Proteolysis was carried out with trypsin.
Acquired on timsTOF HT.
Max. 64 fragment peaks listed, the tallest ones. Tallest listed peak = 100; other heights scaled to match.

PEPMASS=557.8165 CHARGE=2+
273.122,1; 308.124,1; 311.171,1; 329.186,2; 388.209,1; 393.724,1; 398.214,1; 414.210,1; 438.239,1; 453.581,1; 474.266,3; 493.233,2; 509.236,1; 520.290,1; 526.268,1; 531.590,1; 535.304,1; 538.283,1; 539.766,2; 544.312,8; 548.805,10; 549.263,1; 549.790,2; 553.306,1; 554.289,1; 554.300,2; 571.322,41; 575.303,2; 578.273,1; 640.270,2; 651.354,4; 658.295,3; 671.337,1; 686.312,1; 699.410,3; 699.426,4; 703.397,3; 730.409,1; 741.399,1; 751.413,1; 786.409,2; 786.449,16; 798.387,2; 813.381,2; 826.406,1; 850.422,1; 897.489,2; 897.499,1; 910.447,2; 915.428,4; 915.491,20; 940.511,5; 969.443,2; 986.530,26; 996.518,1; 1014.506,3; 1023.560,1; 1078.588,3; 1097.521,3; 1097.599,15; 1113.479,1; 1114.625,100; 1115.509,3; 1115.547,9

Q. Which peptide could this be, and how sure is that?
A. KAESKPALDR
How sure: very high

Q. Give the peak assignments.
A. 474.266: y4, 571.322: y5 +P, 699.410: y6 +K, 786.449: y7 +S, 393.724: y7++, 915.491: y8 +E, 986.530: y9 +A, 329.186: b3 +KAE, 544.312: b5 +SK, 940.511: b9, 273.122: y2-NH3, 553.306: y5-H2O, 554.289: y5-NH3, 897.489: y8-H2O, 311.171: b3-H2O, 548.805: precursor-H2O++, 1114.625: precursor

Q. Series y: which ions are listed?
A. y4, y5, y6, y7, y8 and y9.

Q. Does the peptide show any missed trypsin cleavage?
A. 1: after K1.